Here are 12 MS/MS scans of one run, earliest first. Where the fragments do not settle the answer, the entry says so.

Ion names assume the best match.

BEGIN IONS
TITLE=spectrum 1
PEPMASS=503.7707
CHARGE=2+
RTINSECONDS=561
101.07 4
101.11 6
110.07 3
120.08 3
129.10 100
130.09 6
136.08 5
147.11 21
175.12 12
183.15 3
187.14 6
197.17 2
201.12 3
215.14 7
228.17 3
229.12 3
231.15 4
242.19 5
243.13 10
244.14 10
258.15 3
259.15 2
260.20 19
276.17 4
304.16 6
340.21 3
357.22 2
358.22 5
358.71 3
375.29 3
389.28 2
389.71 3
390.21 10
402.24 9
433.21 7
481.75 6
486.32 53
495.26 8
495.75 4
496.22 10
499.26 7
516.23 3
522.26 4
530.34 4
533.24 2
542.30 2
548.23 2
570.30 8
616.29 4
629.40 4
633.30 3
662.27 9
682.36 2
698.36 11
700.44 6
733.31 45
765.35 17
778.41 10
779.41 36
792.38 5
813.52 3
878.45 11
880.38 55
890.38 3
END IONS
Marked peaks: none made
Interpretation: unknown

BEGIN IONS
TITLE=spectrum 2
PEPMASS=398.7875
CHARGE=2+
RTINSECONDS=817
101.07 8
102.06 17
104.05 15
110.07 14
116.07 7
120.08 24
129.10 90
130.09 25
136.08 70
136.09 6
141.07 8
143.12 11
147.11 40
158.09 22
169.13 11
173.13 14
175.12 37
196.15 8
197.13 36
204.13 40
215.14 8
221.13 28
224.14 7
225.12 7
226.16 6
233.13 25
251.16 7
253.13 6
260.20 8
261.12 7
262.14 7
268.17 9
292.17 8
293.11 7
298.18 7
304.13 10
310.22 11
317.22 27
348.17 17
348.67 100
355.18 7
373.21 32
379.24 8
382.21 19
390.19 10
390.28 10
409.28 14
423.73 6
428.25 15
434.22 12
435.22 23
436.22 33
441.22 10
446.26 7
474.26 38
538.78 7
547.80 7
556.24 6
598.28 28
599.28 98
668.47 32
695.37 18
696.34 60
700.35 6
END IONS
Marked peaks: y1-H2O 129.10, y1-NH3 130.09, y1 147.11, b2 226.16, y2 260.20, b6-NH3++ 317.22, parent-NH3++ 390.28, y6 668.47
Interpretation: KPVIVLK (0.90)
Matched intensity: 18%
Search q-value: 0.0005

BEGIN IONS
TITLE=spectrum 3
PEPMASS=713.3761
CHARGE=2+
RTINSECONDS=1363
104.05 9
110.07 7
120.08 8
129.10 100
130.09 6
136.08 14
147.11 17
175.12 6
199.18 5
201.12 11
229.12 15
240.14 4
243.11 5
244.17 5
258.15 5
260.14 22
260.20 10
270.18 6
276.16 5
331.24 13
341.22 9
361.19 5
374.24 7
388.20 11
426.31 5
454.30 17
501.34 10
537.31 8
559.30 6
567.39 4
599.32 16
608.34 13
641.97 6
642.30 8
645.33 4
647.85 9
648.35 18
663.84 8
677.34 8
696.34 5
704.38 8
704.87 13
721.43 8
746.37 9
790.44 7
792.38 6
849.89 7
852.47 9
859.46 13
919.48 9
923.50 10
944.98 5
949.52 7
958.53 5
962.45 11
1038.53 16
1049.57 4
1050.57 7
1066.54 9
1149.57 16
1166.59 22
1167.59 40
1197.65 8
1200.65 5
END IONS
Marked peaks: imm M 104.05, y1-H2O 129.10, y1-NH3 130.09, imm Y 136.08, y1 147.11, b2 260.14, y2 260.20, y3 374.24, b3 388.20, y4 537.31, y5 608.34, y11++ 647.85, y6 721.43, y7 852.47, y8 923.50, y9 1038.53, y10-NH3 1149.57, y10 1166.59
Interpretation: MKQDAMLAYNLK (0.90)
Matched intensity: 44%
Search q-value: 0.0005

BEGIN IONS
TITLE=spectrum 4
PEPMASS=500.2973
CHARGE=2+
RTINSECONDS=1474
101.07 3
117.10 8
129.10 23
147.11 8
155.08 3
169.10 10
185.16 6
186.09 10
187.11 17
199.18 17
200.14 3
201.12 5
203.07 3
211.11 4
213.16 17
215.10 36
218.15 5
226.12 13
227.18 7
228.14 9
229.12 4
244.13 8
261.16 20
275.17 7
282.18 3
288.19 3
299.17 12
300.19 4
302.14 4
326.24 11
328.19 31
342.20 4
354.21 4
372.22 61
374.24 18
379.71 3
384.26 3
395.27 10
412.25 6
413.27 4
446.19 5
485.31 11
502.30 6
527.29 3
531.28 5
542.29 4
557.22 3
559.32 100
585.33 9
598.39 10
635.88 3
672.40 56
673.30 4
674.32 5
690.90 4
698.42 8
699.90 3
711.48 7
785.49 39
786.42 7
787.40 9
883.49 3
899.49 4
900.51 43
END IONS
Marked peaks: imm Q 101.07, y1-H2O 129.10, y1 147.11, GQ internal 186.09, a2 187.11, LI-CO internal 199.18, DL-CO internal 201.12, b2 215.10, LI internal 227.18, DL internal 229.12, y2-NH3 244.13, y2 261.16, IGQ internal 299.17, a3 300.19, b3 328.19, DLI internal 342.20, y3 374.24, LIGQ internal 412.25, y4 502.30, y5-NH3 542.29, y5 559.32, y6 672.40, y7 785.49, y8-NH3 883.49, y8 900.51
Interpretation: VDLIGQINK (0.99)
Matched intensity: 62%
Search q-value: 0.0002
Probably mixed in: VQSDKDIIIIPGAK, 3+, precursor 499.63. Ions: y2 218.15, b2 228.14, y3 275.17, y4 372.22, y5 485.31, y6 598.39, y7 711.48, b8 899.49

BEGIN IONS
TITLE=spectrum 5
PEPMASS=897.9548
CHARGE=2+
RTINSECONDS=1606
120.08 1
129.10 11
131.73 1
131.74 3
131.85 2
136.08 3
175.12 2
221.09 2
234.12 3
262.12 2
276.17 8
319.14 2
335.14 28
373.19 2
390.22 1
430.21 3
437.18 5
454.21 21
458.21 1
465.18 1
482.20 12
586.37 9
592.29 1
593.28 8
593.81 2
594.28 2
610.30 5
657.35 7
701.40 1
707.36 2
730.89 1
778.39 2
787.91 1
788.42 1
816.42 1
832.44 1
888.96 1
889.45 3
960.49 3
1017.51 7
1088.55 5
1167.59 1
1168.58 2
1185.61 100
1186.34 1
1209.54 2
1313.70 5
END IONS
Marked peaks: imm F 120.08, imm Y 136.08, y1 175.12, b2 221.09, NF-CO internal 234.12, NF internal 262.12, FK internal 276.17, GNF internal 319.14, b3 335.14, NFK internal 390.22, a4 454.21, b4-NH3 465.18, b4 482.20, y5 586.37, b5-H2O 592.29, b5 610.30, y13++ 657.35, y6 701.40, b6 707.36, y14++ 730.89, b7 778.39, y15++ 787.91, y15++ 13C 788.42, y16++ 816.42, y7 832.44, parent-NH3++ 889.45, y9 960.49, y10 1017.51, y11 1088.55, y12-H2O 1167.59, y12-NH3 1168.58, y12 1185.61, b12 1209.54, y13 1313.70
Interpretation: YGNFKPAGGAMDLNLAR (0.99)
Matched intensity: 85%
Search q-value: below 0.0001

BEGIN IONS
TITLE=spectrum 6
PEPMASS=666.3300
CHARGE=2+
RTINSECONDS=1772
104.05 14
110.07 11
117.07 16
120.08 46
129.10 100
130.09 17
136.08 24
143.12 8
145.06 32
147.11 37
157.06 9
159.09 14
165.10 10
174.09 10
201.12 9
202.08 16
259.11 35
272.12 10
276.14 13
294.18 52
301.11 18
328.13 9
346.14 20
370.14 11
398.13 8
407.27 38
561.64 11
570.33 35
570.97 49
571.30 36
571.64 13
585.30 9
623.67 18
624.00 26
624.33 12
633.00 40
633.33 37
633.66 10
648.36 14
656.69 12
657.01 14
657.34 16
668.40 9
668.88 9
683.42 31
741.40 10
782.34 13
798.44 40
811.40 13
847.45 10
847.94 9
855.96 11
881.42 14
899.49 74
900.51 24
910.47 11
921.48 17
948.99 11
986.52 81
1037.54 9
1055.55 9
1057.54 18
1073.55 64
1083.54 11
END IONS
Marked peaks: a2 117.07, imm F 120.08, y1-H2O 129.10, y1-NH3 130.09, imm Y 136.08, b2 145.06, y1 147.11, NS-CO internal 174.09, NS internal 202.08, b3 259.11, y2 294.18, b4-H2O 328.13, b4 346.14, y3 407.27, y4 570.33, y5 683.42, y6 798.44, y7 899.49, y8 986.52, y9-H2O 1055.55, y9 1073.55
Interpretation: SGNSSTDLYLFK (0.99)
Matched intensity: 55%
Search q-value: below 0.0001

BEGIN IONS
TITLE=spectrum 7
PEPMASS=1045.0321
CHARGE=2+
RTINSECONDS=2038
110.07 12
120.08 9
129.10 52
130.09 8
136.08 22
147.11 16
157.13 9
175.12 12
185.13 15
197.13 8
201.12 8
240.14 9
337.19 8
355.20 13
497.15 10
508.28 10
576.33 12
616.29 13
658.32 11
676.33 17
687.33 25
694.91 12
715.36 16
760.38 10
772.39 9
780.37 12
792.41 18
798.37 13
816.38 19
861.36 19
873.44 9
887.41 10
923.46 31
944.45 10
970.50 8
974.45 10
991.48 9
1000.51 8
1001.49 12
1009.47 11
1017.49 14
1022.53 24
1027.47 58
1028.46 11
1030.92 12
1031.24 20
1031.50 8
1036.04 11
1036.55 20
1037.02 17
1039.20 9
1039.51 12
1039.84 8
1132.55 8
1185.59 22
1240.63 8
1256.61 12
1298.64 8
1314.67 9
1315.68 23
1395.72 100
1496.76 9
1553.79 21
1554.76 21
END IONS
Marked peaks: y1-H2O 129.10, y1-NH3 130.09, imm Y 136.08, y1 147.11, a2 157.13, b2 185.13, b4-H2O 355.20, y5 576.33, b7-H2O 676.33, y7 792.41, y8 923.46, y17-NH3++ 944.45, y9 1022.53, parent-H2O++ 1036.04, parent-H2O++ 13C 1036.55, y10 1185.59, y12 1395.72, y13 1496.76, y14 1553.79
Interpretation: LASTYGTPLYVMSETQTVK (0.99)
Matched intensity: 42%
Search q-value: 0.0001

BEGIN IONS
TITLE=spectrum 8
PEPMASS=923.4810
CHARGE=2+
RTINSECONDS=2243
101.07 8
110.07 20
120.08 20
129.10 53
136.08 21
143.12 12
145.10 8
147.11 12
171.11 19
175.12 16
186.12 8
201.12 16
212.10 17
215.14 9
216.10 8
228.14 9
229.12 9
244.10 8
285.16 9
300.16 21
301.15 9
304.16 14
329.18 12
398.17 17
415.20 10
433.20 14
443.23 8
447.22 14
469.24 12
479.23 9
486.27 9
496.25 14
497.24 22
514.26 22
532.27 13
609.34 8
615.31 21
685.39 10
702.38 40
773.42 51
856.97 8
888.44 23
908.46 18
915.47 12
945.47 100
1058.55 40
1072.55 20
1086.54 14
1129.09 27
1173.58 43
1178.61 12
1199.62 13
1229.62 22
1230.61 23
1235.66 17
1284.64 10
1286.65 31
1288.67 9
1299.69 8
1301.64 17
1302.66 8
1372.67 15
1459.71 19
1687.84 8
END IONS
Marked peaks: imm F 120.08, y1-H2O 129.10, a2 143.12, y1 147.11, b2 171.11, b3 300.16, b4 447.22, y12++ 615.31, y12 1229.62, y13 1286.65
Interpretation: GIEFIGPPTNAIDVMGSK (0.90)
Matched intensity: 20%
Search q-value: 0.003
Probably mixed in: ATGANVITNIKDLSAQDLGDAGLVEER, 3+, precursor 924.15. Ions: y1 175.12, b4 301.15, y2 304.16, y3 433.20, b6 514.26, y4 532.27, y6 702.38, y7 773.42, y8 888.44, y9 945.47, y10 1058.55, y11 1173.58, y12 1301.64, y13 1372.67, y14 1459.71

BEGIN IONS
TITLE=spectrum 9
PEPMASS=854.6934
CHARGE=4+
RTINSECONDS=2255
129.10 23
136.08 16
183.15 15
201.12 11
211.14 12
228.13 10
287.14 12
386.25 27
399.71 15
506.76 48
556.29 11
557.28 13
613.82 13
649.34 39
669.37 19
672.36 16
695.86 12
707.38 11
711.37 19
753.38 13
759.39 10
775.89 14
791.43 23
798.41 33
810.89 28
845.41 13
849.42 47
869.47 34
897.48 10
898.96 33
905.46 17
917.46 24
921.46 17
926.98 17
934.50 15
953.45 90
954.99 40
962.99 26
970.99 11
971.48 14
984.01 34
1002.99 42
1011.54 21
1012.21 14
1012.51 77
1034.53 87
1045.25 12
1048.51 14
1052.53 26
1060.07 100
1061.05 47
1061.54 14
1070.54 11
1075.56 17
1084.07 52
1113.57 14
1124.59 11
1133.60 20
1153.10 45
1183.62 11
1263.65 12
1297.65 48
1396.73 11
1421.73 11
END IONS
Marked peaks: y1-H2O 129.10, imm Y 136.08, GGI internal 228.13, b8++ 399.71, b10++ 506.76, b6 556.29, b7 669.37, y6 672.36, y7 759.39, b8 798.41, b9 897.48, y16++ 905.46, y9 917.46, y17++ 954.99, y18++ 1011.54, b10 1012.51, y10 1048.51, y19++ 1060.07, y20++ 1124.59, y21++ 1153.10, b13 1297.65, y26-H2O++ 1421.73
Interpretation: IGRDGGIEVDVGEPIVVYRETIMGTSPEIEGK (0.90)
Matched intensity: 38%
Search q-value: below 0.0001

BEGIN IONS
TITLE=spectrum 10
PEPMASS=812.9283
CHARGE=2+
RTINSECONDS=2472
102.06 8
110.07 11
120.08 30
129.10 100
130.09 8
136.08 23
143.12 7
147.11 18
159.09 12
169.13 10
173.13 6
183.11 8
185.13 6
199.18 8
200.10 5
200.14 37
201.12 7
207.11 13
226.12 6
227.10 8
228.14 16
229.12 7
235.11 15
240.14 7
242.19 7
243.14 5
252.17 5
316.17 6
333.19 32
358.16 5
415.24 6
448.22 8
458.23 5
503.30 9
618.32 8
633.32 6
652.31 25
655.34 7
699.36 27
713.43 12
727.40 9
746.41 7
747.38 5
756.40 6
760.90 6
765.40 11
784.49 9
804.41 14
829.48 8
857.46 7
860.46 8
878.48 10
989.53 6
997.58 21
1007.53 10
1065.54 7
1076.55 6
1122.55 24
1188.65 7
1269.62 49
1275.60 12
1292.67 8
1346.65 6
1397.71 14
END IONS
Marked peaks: imm E 102.06, imm F 120.08, y1-H2O 129.10, y1-NH3 130.09, y1 147.11, imm W 159.09, a2 200.14, b2 228.14, LK internal 242.19, EL internal 243.14, y2-NH3 316.17, y2 333.19, DEL internal 358.16, y3 448.22, b4 503.30, b5 618.32, y5 652.31, y11++ 699.36, b6 747.38, y6 765.40, parent-NH3++ 804.41, b7 860.46, y7 878.48, y8-H2O 989.53, y8 1007.53, y9 1122.55, y10 1269.62, b11-NH3 1275.60, b11 1292.67, y11 1397.71
Interpretation: NLKFDELIGFDWK (0.99)
Matched intensity: 65%
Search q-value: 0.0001

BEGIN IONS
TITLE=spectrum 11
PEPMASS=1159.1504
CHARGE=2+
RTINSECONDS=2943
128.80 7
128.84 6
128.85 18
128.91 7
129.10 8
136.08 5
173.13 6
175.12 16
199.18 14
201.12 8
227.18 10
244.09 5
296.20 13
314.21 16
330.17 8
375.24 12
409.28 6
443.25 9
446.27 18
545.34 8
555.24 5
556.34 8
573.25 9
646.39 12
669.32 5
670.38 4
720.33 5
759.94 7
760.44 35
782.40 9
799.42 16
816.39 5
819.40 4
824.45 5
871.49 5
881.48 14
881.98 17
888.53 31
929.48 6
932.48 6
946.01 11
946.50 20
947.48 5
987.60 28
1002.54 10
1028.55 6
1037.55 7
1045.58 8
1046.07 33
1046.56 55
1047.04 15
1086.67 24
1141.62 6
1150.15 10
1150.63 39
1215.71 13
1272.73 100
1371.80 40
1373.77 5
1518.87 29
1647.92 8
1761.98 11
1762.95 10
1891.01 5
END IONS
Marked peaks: IS-CO internal 173.13, y1 175.12, a2 199.18, IS internal 201.12, b2 227.18, EN internal 244.09, b3-H2O 296.20, b3 314.21, SLE internal 330.17, y3 375.24, b4-H2O 409.28, ISLE internal 443.25, y4 446.27, y5 545.34, b5 556.34, y6 646.39, b6 670.38, y14++ 759.94, y7 760.44, b7-NH3 782.40, b7 799.42, y15++ 824.45, y8-NH3 871.49, y16++ 881.48, y16++ 13C 881.98, y8 888.53, b8-NH3 929.48, y17++ 946.01, b8 946.50, y9 987.60, y18++ 1002.54, b9-NH3 1028.55, y19-NH3++ 1037.55, y19++ 1046.07, y10 1086.67, parent-H2O++ 1150.15, parent-NH3++ 1150.63, y11 1215.71, y12 1272.73, y13 1371.80, y14 1518.87, y15 1647.92, y16 1761.98, y17 1891.01
Interpretation: LISLENEFVGEVVKNTVASIR (0.99)
Matched intensity: 79%
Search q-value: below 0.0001

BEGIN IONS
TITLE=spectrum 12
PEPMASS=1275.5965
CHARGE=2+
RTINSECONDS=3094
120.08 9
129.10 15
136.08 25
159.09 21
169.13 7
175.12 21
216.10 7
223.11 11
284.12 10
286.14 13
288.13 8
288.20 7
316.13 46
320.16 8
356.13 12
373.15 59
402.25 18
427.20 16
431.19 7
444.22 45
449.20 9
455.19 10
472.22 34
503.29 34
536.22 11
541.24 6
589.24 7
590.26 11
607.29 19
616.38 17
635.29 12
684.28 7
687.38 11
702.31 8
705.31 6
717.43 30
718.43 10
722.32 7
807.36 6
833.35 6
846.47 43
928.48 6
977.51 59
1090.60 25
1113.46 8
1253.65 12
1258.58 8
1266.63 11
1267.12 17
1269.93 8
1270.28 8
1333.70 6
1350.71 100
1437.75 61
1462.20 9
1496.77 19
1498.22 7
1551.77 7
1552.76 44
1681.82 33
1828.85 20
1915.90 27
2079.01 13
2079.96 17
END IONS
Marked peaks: imm F 120.08, imm Y 136.08, imm W 159.09, y1 175.12, EGV internal 286.14, a2 288.13, y2 288.20, b2 316.13, GVY internal 320.16, b3 373.15, y3 402.25, a4 444.22, EGVY internal 449.20, b4 472.22, y4 503.29, a5 607.29, y5 616.38, b5 635.29, y6 717.43, b6 722.32, y7 846.47, y8 977.51, y9 1090.60, b9 1113.46, y10 1253.65, y11-NH3 1333.70, y11 1350.71, y12 1437.75, y13 1552.76, y14 1681.82, y16 1915.90, y17 2079.01
Interpretation: WEGVYSFEDSPYLMETLTNLR (0.99)
Matched intensity: 73%
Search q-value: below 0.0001

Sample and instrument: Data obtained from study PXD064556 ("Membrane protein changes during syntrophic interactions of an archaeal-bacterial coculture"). Organisms in this study: Nitratidesulfovibrio vulgaris str. Hildenborough and Methanococcus maripaludis S2. Sample details: treatment: monoculture; material: whole cells; medium: CCMA medium, anaerobic, 37 °C; time: stationary phase. The protease here was trypsin. Tandem mass spectra were obtained on Orbitrap Exploris 480 by means of HCD fragmentation.